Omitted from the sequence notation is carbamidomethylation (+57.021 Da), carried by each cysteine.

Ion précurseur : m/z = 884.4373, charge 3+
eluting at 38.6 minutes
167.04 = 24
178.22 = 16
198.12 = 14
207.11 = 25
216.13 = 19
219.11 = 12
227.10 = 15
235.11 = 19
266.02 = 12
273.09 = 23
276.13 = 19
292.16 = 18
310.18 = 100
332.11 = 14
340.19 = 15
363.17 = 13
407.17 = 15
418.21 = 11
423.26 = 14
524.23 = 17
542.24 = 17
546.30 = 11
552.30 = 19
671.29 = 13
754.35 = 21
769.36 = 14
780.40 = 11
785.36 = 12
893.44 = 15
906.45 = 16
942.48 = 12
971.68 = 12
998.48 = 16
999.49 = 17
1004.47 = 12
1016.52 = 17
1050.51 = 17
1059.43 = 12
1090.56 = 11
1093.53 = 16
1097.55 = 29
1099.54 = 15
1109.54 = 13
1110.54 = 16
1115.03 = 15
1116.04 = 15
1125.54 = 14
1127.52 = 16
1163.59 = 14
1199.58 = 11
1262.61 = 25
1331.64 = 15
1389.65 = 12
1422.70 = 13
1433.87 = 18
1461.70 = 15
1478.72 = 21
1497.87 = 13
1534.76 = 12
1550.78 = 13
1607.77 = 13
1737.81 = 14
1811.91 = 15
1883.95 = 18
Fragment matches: y2 +YK (310.18) | y3 +L (423.26) | y4 +E (552.30) | y6 +SD (754.35) | y9 +PEI (1093.53) | y15 (1811.91) | y15^2+ (906.45) | y19^2+ (1109.54) | b2 +KS (216.13) | b7 (769.36) | b19^2+ (1050.51) | b20^2+ +E (1115.03) | y2-H2O (292.16) | b2-H2O (198.12) | int(FAG) (276.13) | int(SDE) (332.11) | int(PEI) (340.19) | int(SFAG) (363.17) | int(FAGM) (407.17) | int(PEISD) (542.24) | int(PEISDE) (671.29)
Leading candidate: KSFAGMFAYVSNRVPEISDELYK (fairly confident)
Modifications: none
Formula: C121H183N29O36S
Calculated mass: 2650.3101 Da
Matched intensity: 38%
Cleavages seen: 9 of 22
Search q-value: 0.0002
Organism: Flavobacterium johnsoniae
Neutral mass: 2650.290 Da

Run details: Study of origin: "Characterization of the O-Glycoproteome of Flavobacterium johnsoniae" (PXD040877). The sample originates from Flavobacterium johnsoniae UW101. Sample conditions: strain: UW101; material: soluble fraction; extract: SDS-PAGE gel bands, trypsin digest. The digestion used trypsin. The mass spectrometer used for acquisition was Orbitrap Fusion Lumos.